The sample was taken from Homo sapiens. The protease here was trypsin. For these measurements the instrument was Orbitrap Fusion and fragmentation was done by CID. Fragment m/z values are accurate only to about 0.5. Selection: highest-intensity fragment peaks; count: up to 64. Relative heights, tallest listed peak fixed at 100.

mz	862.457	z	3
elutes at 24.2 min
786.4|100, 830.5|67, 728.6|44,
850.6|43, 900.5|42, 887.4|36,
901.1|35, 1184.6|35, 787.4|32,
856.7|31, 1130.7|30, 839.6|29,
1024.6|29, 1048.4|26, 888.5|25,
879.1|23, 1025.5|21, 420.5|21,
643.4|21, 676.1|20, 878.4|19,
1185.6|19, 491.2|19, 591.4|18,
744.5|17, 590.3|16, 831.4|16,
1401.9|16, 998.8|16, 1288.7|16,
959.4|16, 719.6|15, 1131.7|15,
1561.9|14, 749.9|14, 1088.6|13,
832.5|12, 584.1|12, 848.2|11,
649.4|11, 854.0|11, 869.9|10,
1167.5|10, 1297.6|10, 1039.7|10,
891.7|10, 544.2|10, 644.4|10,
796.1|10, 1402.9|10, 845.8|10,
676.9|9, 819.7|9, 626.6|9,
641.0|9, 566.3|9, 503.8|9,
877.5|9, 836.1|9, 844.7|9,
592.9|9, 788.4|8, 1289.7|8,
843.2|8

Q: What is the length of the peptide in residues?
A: It contains 23 residues.

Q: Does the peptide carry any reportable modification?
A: Yes. Modification list: a TMT 6/10/11-plex tag on the N-terminus and carbamidomethylation on C13.

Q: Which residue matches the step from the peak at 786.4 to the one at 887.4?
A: gap=101.0; residue=threonine (T); residue mass=101.0

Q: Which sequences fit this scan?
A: [TMT6plex]-SNIVTIGTDSAIC[Carbamidomethyl]HTPVVAGTSR
Match probability: 99%

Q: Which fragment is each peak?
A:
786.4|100 [y8], 830.5|67 [?], 728.6|44 [y14²⁺],
850.6|43 [?], 900.5|42 [b15²⁺], 887.4|36 [y9],
901.1|35 [?], 1184.6|35 [y11], 787.4|32 [y8+i],
856.7|31 [precursor-H2O³⁺], 1130.7|30 [b9], 839.6|29 [b6-H2O],
1024.6|29 [y10], 1048.4|26 [b18²⁺], 888.5|25 [y9+i],
879.1|23 [?], 1025.5|21 [y10+i], 420.5|21 [?],
643.4|21 [b4], 676.1|20 [?], 878.4|19 [?],
1185.6|19 [y11+i], 491.2|19 [y5], 591.4|18 [?],
744.5|17 [b5], 590.3|16 [y6], 831.4|16 [?],
1401.9|16 [b12], 998.8|16 [b17²⁺], 1288.7|16 [b11],
959.4|16 [?], 719.6|15 [?], 1131.7|15 [b9+i],
1561.9|14 [b13], 749.9|14 [?], 1088.6|13 [?],
832.5|12 [?], 584.1|12 [?], 848.2|11 [?],
649.4|11 [y12²⁺], 854.0|11 [?], 869.9|10 [?],
1167.5|10 [?], 1297.6|10 [y12], 1039.7|10 [?],
891.7|10 [b15-H2O²⁺], 544.2|10 [?], 644.4|10 [b4+i],
796.1|10 [?], 1402.9|10 [b12+i], 845.8|10 [?],
676.9|9 [?], 819.7|9 [?], 626.6|9 [?],
641.0|9 [?], 566.3|9 [?], 503.8|9 [?],
877.5|9 [?], 836.1|9 [?], 844.7|9 [?],
592.9|9 [y11²⁺], 788.4|8 [?], 1289.7|8 [b11+i],
843.2|8 [?]

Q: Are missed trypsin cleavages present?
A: The peptide contains none.

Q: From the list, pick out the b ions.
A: b4, b5, b9, b11, b12, b13, b15, b17 and b18.

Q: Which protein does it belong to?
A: Extracellular matrix organizing protein FRAS1 (FRAS1, Q86XX4), residues 3288 to 3310.

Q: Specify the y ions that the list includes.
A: y5, y6, y8, y9, y10, y11, y12 and y14.